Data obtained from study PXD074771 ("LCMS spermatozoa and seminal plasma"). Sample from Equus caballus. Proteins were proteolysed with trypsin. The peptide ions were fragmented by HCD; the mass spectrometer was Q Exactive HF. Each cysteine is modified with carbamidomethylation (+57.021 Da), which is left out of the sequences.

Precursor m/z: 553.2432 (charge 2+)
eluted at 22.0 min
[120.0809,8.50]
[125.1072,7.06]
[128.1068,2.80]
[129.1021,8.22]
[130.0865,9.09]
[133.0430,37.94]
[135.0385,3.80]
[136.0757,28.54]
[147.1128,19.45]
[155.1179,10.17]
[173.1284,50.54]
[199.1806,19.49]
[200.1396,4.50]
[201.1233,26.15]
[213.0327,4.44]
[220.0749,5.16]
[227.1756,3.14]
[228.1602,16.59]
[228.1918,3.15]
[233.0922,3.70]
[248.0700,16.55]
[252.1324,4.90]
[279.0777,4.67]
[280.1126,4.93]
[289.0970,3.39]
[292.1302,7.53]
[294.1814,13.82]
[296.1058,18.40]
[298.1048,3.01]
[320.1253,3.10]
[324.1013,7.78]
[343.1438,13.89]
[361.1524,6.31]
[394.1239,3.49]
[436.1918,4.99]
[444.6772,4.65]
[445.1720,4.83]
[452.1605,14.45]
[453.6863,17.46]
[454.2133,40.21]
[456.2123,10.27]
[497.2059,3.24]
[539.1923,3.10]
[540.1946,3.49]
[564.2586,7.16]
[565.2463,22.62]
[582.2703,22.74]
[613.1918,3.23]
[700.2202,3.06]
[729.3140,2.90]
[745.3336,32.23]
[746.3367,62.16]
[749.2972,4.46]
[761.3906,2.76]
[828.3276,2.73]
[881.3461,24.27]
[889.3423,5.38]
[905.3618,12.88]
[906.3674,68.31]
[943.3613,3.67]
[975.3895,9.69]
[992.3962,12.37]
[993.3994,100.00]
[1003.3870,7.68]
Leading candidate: LSCYQCFK [near certain]
Modifications: only the fixed ones
Intensity explained: 44%
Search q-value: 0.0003
Protein: Lymphocyte antigen 6 family member L (LY6L, A0A5F5PF29)
Organism: Equus caballus
Residues the ladder does not order: none
Fragment matches: 147.11 is y1; 294.18 is y2; 454.21 is y3; 582.27 is y4; 745.33 is y5; 905.36 is y6; 992.40 is y7; 201.12 is b2; 361.15 is b3; 129.10 is y1-H2O; 130.09 is y1-NH3; 564.26 is y4-H2O; 565.25 is y4-NH3; 444.68 is y6-NH3++; 343.14 is b3-H2O; 173.13 is a2; 452.16 is internal CYQ; 539.19 is internal SCYQ; 120.08 is imm(F); 133.04 is imm(C(cam)); 136.08 is imm(Y)